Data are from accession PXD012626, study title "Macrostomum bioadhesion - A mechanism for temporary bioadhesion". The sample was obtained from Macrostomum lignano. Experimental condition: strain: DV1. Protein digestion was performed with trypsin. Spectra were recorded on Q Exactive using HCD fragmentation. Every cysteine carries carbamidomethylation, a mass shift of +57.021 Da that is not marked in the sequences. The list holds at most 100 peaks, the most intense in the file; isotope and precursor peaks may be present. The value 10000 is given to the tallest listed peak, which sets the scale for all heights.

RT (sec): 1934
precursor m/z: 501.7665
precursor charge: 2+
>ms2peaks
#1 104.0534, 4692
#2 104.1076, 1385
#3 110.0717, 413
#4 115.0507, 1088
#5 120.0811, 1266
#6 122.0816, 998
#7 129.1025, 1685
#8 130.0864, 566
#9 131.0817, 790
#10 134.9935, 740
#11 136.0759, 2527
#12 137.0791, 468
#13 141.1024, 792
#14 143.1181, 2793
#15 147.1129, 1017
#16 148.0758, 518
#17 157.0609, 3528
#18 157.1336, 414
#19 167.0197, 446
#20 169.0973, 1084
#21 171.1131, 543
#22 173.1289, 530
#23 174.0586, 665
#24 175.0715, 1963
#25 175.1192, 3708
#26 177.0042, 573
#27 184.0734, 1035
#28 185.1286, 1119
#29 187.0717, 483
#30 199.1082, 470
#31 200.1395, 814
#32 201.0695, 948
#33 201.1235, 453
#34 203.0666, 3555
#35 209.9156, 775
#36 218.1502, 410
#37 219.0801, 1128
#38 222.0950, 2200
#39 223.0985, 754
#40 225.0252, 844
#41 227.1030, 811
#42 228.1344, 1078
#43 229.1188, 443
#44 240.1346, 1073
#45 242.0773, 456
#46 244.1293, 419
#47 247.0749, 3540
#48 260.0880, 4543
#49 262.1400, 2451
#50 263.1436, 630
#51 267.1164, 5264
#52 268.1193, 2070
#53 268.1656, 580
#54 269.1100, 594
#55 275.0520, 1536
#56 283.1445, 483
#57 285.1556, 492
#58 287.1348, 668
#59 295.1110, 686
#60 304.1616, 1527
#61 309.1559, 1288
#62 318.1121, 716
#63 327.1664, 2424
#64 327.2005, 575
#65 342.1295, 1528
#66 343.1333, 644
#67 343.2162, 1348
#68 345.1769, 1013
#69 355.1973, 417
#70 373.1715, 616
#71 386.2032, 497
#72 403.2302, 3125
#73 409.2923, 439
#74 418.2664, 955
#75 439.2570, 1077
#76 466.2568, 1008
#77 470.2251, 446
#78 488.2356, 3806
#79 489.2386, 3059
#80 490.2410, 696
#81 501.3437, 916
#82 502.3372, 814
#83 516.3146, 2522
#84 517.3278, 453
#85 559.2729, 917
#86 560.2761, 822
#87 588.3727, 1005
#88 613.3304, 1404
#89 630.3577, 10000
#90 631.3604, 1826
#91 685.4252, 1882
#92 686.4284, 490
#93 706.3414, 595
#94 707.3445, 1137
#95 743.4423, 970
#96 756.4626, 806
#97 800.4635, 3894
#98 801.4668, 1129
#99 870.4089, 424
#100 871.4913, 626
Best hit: SDGINLVER, probability 99%
Monoisotopic mass: 1001.5142 Da
Precursor error: +4.3 ppm
Bond coverage: 7 of 8
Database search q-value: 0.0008
Residues the ladder does not order: S1-D2
Annotation: 175.1192 = y1+ | 304.1616 = y2+ | 403.2302 = y3+ | 516.3146 = y4+ | 630.3577 = y5+ | 743.4423 = y6+ | 800.4635 = y7+ | 203.0666 = b2+ | 260.0880 = b3+ | 373.1715 = b4+ | 287.1348 = y2-NH3+ | 386.2032 = y3-NH3+ | 613.3304 = y5-NH3+ | 242.0773 = b3-H2O+ | 175.0715 = a2+ | 345.1769 = a4+ | 285.1556 = int GIN | 327.2005 = int NLV | 631.3604 = y5+ isotope | 801.4668 = y7+ isotope